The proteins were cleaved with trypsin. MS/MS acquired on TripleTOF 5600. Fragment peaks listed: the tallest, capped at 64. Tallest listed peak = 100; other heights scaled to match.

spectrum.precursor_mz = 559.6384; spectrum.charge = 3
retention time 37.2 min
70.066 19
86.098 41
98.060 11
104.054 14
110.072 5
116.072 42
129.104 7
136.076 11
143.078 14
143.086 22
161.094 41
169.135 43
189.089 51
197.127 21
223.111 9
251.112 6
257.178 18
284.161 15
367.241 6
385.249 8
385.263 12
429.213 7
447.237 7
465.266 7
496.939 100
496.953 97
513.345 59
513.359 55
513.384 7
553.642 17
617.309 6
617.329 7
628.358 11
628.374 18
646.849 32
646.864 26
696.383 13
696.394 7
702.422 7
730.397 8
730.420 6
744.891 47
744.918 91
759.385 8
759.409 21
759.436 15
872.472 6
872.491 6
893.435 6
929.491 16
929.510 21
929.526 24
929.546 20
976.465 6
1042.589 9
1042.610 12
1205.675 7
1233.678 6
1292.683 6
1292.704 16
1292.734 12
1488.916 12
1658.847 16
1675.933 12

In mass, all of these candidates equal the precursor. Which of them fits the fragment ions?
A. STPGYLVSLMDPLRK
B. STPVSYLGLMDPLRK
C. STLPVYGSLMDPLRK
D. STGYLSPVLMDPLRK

B
Totals of matched b and y ions: 8 for A, 14 for B, 7 for C and 7 for D.

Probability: 0.99
Matched peaks:
513.35  y4
257.18  y4^2
628.37  y5
759.41  y6
872.49  y7
929.53  y8
465.27  y8^2
1042.61  y9
1205.68  y10
1292.70  y11
646.85  y11^2
696.39  y12^2
744.92  y13^2
189.09  b2
129.10  y1-H2O
161.09  a2
553.64  precursor-H2O^3
284.16  int. PVS
617.33  int. PVSYLG
70.07  Imm-P
86.10  Imm-L/I
104.05  Imm-M
136.08  Imm-Y